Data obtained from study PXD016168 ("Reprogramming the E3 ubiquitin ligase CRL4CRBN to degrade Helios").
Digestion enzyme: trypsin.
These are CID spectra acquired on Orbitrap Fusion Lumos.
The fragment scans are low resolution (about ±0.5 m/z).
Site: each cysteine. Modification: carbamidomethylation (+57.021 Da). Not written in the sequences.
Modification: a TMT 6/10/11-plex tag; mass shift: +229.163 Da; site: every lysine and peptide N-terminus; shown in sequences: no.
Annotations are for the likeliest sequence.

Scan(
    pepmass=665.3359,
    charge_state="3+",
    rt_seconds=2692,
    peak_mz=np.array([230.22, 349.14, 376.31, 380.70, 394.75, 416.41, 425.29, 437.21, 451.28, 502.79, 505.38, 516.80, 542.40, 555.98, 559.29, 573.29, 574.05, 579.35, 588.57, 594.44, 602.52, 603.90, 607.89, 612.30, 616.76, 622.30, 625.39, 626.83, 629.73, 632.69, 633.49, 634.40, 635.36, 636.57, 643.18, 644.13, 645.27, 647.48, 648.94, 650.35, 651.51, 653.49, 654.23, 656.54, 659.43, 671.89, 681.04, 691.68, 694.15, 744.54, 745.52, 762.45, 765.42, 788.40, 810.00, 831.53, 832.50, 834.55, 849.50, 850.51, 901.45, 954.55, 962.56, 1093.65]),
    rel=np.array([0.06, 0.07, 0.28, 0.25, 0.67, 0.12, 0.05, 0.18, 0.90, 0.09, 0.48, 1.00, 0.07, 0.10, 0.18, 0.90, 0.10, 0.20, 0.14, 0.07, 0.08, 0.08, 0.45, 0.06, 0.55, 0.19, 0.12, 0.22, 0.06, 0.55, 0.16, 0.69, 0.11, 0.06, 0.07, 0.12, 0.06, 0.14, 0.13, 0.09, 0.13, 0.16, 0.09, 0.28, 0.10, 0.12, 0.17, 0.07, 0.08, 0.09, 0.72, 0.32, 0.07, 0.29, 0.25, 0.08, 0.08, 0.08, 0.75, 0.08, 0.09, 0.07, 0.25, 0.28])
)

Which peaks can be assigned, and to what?
376.31  y1
505.38  y2
634.40  y3
762.45  y4
849.50  y5
425.29  y5++
962.56  y6
1093.65  y7
603.90  y8++
788.40  b4
394.75  b4++
901.45  b5
451.28  b5++
516.80  b6++
573.29  b7++
616.76  b8++
681.04  b9++
745.52  b10++
810.00  b11++
831.53  y5-H2O
607.89  b8-H2O++
659.43  prec-H2O+++
635.36  y3 13C
850.51  y5 13C

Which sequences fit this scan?
TCCHIMLSQEEK (firm)